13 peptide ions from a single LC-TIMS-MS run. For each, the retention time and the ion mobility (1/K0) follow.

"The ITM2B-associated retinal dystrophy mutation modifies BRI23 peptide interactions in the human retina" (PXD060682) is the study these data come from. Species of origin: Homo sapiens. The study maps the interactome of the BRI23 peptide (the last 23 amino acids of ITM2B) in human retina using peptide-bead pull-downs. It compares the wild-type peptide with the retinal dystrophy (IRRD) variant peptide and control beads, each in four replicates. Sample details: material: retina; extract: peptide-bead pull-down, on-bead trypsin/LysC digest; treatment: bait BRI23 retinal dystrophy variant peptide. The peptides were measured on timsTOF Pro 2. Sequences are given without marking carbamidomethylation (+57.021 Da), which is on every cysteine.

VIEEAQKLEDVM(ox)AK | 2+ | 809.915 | 27.3 min | 1.109
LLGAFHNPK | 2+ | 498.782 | 14.6 min | 0.883
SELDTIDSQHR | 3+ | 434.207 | 12.0 min | 0.757
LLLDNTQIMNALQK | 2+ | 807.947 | 37.8 min | 1.084
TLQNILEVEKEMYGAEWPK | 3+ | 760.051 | 40.6 min | 1.020
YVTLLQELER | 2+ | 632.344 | 38.0 min | 0.928
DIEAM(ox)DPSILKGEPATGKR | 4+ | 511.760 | 25.8 min | 0.839
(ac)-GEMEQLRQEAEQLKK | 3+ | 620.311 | 31.0 min | 0.861
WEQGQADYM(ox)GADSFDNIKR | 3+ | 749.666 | 26.5 min | 0.952
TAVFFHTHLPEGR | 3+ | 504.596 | 21.8 min | 0.808
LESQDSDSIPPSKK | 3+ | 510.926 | 7.3 min | 0.792
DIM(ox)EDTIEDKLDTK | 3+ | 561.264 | 30.0 min | 0.841
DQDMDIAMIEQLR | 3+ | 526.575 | 33.2 min | 0.780